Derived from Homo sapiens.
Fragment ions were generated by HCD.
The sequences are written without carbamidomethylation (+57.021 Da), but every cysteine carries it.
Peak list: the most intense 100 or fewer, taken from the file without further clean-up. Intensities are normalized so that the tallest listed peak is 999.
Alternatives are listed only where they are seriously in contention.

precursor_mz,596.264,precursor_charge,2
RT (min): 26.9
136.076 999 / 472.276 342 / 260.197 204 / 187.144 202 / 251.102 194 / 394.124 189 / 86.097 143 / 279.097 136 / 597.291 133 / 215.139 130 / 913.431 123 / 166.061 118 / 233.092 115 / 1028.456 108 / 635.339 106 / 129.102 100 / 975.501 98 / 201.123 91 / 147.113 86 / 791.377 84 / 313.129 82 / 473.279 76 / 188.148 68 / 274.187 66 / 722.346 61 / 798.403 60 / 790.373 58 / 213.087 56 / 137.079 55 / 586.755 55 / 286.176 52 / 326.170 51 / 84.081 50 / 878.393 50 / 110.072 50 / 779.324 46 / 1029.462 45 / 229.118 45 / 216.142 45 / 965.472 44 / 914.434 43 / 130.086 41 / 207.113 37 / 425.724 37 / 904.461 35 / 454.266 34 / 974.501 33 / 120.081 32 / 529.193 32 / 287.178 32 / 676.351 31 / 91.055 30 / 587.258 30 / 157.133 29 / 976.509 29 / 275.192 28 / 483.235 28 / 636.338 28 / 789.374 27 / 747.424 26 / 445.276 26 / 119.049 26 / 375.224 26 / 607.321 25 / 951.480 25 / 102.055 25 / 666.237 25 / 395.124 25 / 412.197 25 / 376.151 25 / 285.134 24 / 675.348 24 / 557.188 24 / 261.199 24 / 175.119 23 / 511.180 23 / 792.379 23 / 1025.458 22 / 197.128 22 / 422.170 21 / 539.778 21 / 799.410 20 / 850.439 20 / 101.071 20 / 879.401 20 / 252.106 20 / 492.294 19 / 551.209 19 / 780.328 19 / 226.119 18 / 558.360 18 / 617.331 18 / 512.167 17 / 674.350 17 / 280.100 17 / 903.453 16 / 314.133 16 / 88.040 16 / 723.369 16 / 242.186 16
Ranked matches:
#1 YDDYYPDLK	99%
Theoretical neutral mass: 1190.5132 Da; Bond coverage: 8 of 8; Protein: Coxsackievirus and adenovirus receptor (CXADR, P78310); Residues: 80-88; Protein's organism: Homo sapiens; Order not fixed by the main ion series: none
Fragment ions: 84.08 imm(K-NH3), 86.10 imm(L/I), 88.04 imm(D), 129.10 y_1-H2O, 130.09 y_1-NH3, 136.08 imm(Y), 137.08 imm(Y) M+1, 147.11 y_1, 201.12 internal-DL-CO, 213.09 internal-PD, 229.12 internal-DL, 242.19 y_2-H2O, 251.10 a_2, 252.11 a_2 M+1, 260.20 y_2, 261.20 y_2 M+1, 279.10 b_2, 280.10 b_2 M+1, 326.17 internal-PDL, 375.22 y_3, 376.15 internal-YPD, 394.12 b_3, 395.12 b_3 M+1, 454.27 y_4-H2O, 472.28 y_4, 473.28 y_4 M+1, 529.19 a_4, 557.19 b_4, 617.33 y_5-H2O, 635.34 y_5, 636.34 y_5 M+1, 798.40 y_6, 799.41 y_6 M+1, 913.43 y_7, 914.43 y_7 M+1, 1028.46 y_8, 1029.46 y_8 M+1